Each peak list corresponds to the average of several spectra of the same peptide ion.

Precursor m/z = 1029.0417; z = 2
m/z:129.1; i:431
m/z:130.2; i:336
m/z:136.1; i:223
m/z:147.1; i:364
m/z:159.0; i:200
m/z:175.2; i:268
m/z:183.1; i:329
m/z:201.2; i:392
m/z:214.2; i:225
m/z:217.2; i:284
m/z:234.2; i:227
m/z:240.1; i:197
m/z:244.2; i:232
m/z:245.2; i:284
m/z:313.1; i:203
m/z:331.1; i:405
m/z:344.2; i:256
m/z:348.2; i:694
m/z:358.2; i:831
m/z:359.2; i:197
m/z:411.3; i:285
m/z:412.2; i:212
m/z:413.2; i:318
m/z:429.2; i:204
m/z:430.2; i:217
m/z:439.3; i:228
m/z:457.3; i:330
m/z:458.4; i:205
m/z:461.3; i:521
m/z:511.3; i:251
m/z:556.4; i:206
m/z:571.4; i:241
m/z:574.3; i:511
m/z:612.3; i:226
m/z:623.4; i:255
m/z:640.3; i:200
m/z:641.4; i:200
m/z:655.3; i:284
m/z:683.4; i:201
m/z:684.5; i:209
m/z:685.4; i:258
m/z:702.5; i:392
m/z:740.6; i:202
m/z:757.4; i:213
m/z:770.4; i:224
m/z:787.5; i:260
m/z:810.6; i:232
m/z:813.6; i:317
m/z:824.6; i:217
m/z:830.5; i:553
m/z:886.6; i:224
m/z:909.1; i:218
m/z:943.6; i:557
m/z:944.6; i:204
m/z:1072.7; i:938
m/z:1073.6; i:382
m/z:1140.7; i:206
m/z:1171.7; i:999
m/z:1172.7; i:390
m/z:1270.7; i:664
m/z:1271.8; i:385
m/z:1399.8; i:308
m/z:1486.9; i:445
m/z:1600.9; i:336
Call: LDEVNSEVVELQQLINSK [99%]
Calculated monoisotopic mass: 2056.0688 Da | Stretches of unproven order: L1-E3
Ions assigned: 129.1 y1-H2O | 147.1 y1 | 201.2 a2 | 217.2 y2-NH3 | 234.2 y2 | 331.1 y3-NH3 | 348.2 y3 | 358.2 b3 | 359.2 b3 13C | 429.2 a4 | 439.3 b4-H2O | 457.3 b4 | 461.3 y4 | 556.4 y5-H2O | 571.4 b5 | 574.3 y5 | 640.3 b6-H2O | 684.5 y6-H2O | 685.4 y6-NH3 | 702.5 y6 | 770.4 b7-NH3 | 787.5 b7 | 830.5 y7 | 886.6 b8 | 943.6 y8 | 944.6 y8 13C | 1072.7 y9 | 1073.6 y9 13C | 1171.7 y10 | 1172.7 y10 13C | 1270.7 y11 | 1271.8 y11 13C | 1399.8 y12 | 1486.9 y13 | 1600.9 y14

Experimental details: The biological material was derived from Zea mays. Fragmentation | HCD. Fragments were measured at unit resolution, so match them within 0.5 m/z.